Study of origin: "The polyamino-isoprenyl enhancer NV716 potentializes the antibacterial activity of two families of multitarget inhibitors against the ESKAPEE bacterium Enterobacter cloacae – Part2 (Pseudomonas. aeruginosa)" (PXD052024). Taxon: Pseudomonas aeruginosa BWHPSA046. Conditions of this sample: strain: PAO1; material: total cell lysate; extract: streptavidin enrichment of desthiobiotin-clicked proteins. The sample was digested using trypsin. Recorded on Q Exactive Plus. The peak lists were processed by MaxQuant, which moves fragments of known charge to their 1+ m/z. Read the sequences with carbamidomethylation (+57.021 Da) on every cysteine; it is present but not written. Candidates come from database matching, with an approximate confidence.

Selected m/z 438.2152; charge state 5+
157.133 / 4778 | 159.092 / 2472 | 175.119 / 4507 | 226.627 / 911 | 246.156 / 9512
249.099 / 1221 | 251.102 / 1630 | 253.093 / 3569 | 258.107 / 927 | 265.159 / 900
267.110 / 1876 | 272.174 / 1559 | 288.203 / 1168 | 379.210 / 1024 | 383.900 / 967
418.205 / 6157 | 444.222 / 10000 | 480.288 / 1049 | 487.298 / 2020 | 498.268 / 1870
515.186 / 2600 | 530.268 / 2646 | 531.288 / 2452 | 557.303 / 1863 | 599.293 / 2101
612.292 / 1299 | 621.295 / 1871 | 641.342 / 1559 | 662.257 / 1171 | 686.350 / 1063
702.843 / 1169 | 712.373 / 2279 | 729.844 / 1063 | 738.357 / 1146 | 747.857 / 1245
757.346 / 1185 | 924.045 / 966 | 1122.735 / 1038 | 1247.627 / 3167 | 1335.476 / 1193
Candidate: EHSDKPLHDISYAYLGDAR
Assignment confidence: probable
Modifications: none | Formula: C96H143N27O32 | Calculated monoisotopic mass: 2186.0392 Da | Error: +0.2 ppm | Intensity explained: 32% | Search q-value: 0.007 | Residues whose order the peaks leave open: E1-H2, S3-Y14, G16-D17
Ion assignments: 175.119 is y1; 246.156 is y2; 249.099 is b2-H2O; 267.110 is b2; 418.205 is y4; 531.288 is y5; 621.295 is b11-H2O 2+; 738.357 is b13-H2O 2+